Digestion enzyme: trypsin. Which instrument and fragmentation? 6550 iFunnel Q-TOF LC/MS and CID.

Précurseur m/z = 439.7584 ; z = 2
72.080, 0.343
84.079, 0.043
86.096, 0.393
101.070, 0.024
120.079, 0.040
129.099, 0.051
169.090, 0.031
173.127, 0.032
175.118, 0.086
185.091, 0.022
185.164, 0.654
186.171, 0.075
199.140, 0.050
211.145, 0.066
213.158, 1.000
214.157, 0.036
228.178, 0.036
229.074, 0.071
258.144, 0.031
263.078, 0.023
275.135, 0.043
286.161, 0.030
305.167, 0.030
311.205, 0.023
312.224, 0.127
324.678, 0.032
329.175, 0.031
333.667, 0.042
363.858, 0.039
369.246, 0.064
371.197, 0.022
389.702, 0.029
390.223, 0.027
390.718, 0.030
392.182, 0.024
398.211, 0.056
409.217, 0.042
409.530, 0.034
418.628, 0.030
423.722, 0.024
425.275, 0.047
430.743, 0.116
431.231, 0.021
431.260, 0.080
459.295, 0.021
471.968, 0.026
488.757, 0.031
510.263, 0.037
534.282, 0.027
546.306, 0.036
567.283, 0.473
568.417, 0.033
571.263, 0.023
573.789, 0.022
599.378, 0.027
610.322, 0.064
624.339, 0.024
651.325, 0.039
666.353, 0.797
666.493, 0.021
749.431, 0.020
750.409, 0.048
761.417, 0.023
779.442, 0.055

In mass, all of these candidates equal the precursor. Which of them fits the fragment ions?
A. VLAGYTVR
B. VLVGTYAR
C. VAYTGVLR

Which one? B, VLVGTYAR. For the b and y ions, the match counts are 5 for A, 10 for B and 3 for C.

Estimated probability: 0.99
Explained peaks: {"y1+": 175.118, "y3+": 409.217, "y4+": 510.263, "y5+": 567.283, "y6+": 666.353, "y7+": 779.442, "y7++": 390.223, "b2+": 213.158, "b3+": 312.224, "b4+": 369.246, "y6-H2O++": 324.678, "y7-H2O+": 761.417, "a2+": 185.164, "int VGT": 258.144, "Imm-V": 72.080, "Imm-L/I": 86.096}